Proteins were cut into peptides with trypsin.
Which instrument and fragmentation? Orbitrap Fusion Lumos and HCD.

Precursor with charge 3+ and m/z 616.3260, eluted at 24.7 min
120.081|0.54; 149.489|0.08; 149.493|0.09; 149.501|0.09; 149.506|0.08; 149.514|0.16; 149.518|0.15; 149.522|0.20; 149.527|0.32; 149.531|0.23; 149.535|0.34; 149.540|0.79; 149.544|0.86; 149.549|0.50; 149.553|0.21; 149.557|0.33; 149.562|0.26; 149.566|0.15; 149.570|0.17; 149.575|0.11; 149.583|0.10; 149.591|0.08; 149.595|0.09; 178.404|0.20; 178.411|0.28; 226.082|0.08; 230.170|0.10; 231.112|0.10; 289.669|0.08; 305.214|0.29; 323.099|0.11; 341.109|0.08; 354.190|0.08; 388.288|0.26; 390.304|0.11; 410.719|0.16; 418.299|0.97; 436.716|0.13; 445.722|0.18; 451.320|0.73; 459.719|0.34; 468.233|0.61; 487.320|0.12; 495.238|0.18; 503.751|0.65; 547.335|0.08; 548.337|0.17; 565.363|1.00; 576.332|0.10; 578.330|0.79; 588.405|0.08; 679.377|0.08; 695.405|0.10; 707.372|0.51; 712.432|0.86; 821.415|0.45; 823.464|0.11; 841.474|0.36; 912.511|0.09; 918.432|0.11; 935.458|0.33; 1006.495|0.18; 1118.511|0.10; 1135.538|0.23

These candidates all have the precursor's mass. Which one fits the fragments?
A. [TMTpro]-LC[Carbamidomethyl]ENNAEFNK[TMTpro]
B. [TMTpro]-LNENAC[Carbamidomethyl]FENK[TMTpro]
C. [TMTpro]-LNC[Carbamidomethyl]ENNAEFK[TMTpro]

The answer is A.

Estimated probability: 0.99
Peaks accounted for: 565.36 -> y2; 418.30 -> b1; 712.43 -> y3; 578.33 -> b2; 451.32 -> y1; 120.08 -> F immonium; 707.37 -> b3; 821.42 -> b4; 841.47 -> y4; 935.46 -> b5; 305.21 -> intact tag; 1135.54 -> b7; 1006.50 -> b6; 548.34 -> y2-NH3; 823.46 -> y4-H2O; 390.30 -> a1; 918.43 -> b5-NH3; 695.41 -> y3-NH3; 1118.51 -> b7-NH3; 912.51 -> y5; 679.38 -> a3